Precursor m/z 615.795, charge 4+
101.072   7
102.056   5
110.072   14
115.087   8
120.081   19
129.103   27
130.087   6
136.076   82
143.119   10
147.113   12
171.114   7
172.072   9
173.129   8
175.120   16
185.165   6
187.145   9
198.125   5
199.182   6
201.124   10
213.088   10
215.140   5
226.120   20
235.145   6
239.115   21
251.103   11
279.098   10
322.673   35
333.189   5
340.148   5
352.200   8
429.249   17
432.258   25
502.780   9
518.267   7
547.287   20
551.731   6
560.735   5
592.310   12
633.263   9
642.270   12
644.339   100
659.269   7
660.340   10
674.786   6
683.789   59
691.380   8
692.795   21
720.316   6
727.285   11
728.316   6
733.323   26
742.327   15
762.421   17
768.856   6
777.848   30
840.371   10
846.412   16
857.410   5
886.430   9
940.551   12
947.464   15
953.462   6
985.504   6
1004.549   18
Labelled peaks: y6 644.339, immonium Y 136.076, b12-H2O²⁺ 683.789, y6²⁺ 322.673, b14²⁺ 777.848, b13-H2O²⁺ 733.323, y4 432.258, b12²⁺ 692.795, b2 239.115, y5 547.287, y1 175.120, b13²⁺ 742.327, immonium H 110.072, b11²⁺ 642.270, internal TV 201.124, internal PD 213.088, internal VA-CO 143.119, b11-H2O²⁺ 633.263, internal TV-CO 173.129, b3 352.200, internal VA 171.114, immonium Q 101.072, b10-H2O²⁺ 551.731, y3 333.189, b10²⁺ 560.735
Best hit: THIQDN[Deamidated]HDGTYTVAYVPDVTGR
Certainty: medium, 80%
Other contenders: THIQ[Deamidated]DNHDGTYTVAYVPDVTGR (very low, 10%)
The site of the modification is ambiguous.
Organism: Homo sapiens
Precursor neutral mass: 2459.151 Da

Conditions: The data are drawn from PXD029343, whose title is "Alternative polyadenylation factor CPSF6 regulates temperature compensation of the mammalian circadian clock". Sample organism: Homo sapiens. Sample conditions: strain: U-2 OS; material: cells. Digest: trypsin. Precursors were fragmented using HCD; instrument: Q Exactive HF.